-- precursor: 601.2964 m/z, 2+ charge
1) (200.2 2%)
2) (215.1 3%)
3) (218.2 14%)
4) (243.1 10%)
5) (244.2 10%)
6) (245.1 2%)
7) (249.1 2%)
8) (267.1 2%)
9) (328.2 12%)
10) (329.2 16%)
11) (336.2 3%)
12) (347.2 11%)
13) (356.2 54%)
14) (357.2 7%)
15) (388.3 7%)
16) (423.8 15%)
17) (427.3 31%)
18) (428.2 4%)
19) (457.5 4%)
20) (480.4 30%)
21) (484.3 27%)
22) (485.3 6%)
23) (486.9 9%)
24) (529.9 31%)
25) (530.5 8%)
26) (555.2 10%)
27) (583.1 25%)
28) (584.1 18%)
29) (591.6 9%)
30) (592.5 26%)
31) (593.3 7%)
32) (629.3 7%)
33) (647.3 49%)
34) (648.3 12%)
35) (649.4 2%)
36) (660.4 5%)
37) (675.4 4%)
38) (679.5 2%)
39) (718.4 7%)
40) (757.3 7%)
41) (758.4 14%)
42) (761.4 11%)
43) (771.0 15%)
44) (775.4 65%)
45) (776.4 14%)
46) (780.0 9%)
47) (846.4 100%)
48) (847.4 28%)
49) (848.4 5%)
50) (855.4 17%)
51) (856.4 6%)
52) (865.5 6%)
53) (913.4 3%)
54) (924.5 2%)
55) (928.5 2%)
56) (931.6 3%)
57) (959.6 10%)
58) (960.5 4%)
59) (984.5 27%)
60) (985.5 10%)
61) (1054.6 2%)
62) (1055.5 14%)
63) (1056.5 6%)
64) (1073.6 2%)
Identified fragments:
| m/z | ion |
|---|---|
| 218.2 | y2 +AK |
| 347.2 | y3 +E |
| 484.3 | y4 +H |
| 647.3 | y5 +Y |
| 775.4 | y6 +Q |
| 388.3 | y6 2+ |
| 846.4 | y7 +A |
| 423.8 | y7 2+ |
| 959.6 | y8 +L |
| 480.4 | y8 2+ |
| 529.9 | y9 2+ +V |
| 243.1 | b2 +(+27.99)-DV |
| 356.2 | b3 +L |
| 427.3 | b4 +A |
| 555.2 | b5 +Q |
| 718.4 | b6 +Y |
| 855.4 | b7 +H |
| 984.5 | b8 +E |
| 1055.5 | b9 +A |
| 200.2 | y2-H2O |
| 329.2 | y3-H2O |
| 629.3 | y5-H2O |
| 757.3 | y6-H2O |
| 758.4 | y6-NH3 |
| 215.1 | a2 |
| 328.2 | a3 |
| 592.5 | p-H2O 2+ |
| 357.2 | b3 isotope |
| 428.2 | b4 isotope |
| 485.3 | y4 isotope |
| 648.3 | y5 isotope |
| 776.4 | y6 isotope |
| 847.4 | y7 isotope |
| 856.4 | b7 isotope |
| 960.5 | y8 isotope |
| 985.5 | b8 isotope |
| 1056.5 | b9 isotope |
Hits: {"(+27.99)-DVLAQYHEAK": "90%"}
PTMs: formylation on the N-terminus | Calculated monoisotopic mass: 1200.5775 Da | Bonds covered: 9 of 9 | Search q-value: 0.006 | From protein: Transcription regulatory protein SNF6 (SNF6, P18888) | Position in protein: 235-244 | Residues the ladder does not order: none

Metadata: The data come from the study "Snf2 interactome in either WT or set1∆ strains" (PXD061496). The sample was prepared from Saccharomyces cerevisiae. The study asks whether the histone H3K4 methyltransferase complex SET1C/COMPASS interacts with and methylates the SWI/SNF remodeler subunit Snf2 in vivo. GFP-tagged Snf2 was affinity-purified with GFP nanobodies from wild-type and set1 deletion yeast strains (three biological replicates each, plus untagged controls), and co-purifying proteins and modifications were identified by LC-MS/MS. The sample: material: Snf2-GFP affinity purification; extract: GFP nanobody pull-down, in-gel trypsin digest. The digesting enzyme was trypsin. Measurements were performed with Orbitrap Fusion as the instrument. Expect fragment mass errors of up to 0.5 m/z.